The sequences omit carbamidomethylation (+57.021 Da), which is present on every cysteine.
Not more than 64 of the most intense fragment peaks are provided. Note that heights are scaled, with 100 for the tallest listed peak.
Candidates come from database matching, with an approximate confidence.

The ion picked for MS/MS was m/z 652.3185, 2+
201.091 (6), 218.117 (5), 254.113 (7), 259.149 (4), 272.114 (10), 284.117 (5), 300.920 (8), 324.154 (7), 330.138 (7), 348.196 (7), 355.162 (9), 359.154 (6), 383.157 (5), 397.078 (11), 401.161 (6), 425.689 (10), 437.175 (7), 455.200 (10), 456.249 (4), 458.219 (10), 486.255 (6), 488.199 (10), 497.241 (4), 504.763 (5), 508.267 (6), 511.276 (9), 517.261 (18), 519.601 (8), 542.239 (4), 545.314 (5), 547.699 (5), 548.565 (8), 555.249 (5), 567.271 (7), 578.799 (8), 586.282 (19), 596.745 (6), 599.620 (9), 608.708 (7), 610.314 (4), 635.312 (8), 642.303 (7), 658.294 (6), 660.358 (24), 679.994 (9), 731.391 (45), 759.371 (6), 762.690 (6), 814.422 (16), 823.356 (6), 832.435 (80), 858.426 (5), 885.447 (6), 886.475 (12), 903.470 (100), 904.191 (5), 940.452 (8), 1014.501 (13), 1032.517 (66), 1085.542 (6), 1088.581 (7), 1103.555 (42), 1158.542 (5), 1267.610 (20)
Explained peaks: 660.358 y6, 731.391 y7, 832.435 y8, 903.470 y9, 1032.517 y10, 1103.555 y11, 201.091 b2, 401.161 b4, 814.422 y8-18, 1014.501 y10-18, 1085.542 y11-18, 578.799 y12-18^2+, 254.113 b3-18, 383.157 b4-18, 555.249 b6-18, 359.154 ATAD internal
Rank 1: EAAEATADVVAEK
How sure: confident
Molecular formula: C54H90N14O23
Mass error: -6.0 ppm
Explained intensity: 54%
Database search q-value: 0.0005

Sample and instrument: The protease here was trypsin. The mass spectrometer used for acquisition was timsTOF Pro.